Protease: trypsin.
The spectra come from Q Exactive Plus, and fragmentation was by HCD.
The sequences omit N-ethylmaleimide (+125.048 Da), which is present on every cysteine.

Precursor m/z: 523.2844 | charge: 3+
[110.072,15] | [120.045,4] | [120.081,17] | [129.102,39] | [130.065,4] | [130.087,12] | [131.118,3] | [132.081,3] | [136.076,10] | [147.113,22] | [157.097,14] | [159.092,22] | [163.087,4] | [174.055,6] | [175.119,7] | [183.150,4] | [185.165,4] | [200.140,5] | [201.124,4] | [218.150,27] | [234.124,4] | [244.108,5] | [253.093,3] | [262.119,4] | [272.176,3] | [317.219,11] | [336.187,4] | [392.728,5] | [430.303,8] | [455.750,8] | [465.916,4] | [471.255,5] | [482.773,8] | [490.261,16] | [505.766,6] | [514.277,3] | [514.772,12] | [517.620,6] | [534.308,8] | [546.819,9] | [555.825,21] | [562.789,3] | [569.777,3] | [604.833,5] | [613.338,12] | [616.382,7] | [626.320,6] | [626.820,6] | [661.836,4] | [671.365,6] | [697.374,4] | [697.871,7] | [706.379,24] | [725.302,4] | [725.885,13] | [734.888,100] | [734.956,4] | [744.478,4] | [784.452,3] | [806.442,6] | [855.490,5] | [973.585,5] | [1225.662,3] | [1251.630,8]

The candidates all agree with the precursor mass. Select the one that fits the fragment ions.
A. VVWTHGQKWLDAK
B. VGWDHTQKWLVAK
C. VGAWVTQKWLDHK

Result: B, VGWDHTQKWLVAK.

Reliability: confident
Explained peaks: imm(H) = 110.072, a2 = 129.102, y1-NH3 = 130.087, y1 = 147.113, b2 = 157.097, imm(W) = 159.092, y2-H2O = 200.140, y2-NH3 = 201.124, y2 = 218.150, int(GW) = 244.108, int(DH) = 253.093, y3 = 317.219, y4 = 430.303, y11^3 = 471.255, y12^3 = 490.261, y9-H2O^2 = 546.819, y9^2 = 555.825, b9^2 = 569.777, y10^2 = 613.338, y5 = 616.382, b10^2 = 626.320, b10^2 iso1 = 626.820, y11-H2O^2 = 697.374, y11-NH3^2 = 697.871, y11^2 = 706.379, y12-H2O^2 = 725.885, y12^2 = 734.888, y6 = 744.478, y8 = 973.585, y10 = 1225.662, b10 = 1251.630